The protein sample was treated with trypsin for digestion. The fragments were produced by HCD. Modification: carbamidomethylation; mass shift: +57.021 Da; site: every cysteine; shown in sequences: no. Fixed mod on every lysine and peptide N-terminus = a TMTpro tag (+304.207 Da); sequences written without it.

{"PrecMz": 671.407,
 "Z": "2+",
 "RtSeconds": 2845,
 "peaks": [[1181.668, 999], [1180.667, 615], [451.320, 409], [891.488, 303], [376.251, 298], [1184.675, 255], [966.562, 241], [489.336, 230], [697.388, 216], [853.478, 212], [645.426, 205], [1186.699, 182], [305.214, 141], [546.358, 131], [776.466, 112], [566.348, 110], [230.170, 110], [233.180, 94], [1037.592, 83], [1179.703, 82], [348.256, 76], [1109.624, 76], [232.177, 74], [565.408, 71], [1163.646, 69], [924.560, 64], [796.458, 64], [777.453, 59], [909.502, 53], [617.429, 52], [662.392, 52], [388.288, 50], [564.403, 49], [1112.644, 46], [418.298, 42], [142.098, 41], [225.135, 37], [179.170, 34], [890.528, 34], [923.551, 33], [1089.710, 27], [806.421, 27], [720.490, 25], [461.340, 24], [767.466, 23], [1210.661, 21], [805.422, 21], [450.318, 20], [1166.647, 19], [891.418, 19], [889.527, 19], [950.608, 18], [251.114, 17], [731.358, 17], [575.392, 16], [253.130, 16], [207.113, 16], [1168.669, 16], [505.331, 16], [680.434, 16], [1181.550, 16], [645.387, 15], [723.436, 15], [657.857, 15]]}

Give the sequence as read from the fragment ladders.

The precursor at m/z 671.407, charge 2+, has a neutral mass of 1340.799 Da.

Reading from the C-terminal end, the y series starts at water plus a proton (19.018):
y1 451.320: +432.302 = K(+304.21)
y2 566.348: +115.028 = D
y3 697.388: +131.040 = M
y4 796.458: +99.070 = V
y5 853.478: +57.020 = G
y6 966.562: +113.084 = L/I
Subtracting the last y ion from MH+: 375.24 = A with the terminal +304.21

Reading from the N-terminal end, the b series starts at a proton (1.007):
b1 376.251: +375.244 = A with the terminal +304.21
b2 489.336: +113.085 = L/I
b3 546.358: +57.022 = G
b4 645.426: +99.068 = V
b5 776.466: +131.040 = M
b6 891.488: +115.022 = D
How far from the last b ion to MH+ minus water? 432.31 = K(+304.21)

Match: ALGVMDK, calculated mass 1340.798 Da. The mass differences alone cannot distinguish L from I.

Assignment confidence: 99%
Fragment ions: 451.320 y1; 891.488 b6; 376.251 b1; 966.562 y6; 489.336 b2; 697.388 y3; 853.478 y5; 645.426 b4; 305.214 intact tag; 546.358 b3; 776.466 b5; 566.348 y2; 348.256 a1; 796.458 y4; 617.429 a4; 461.340 a2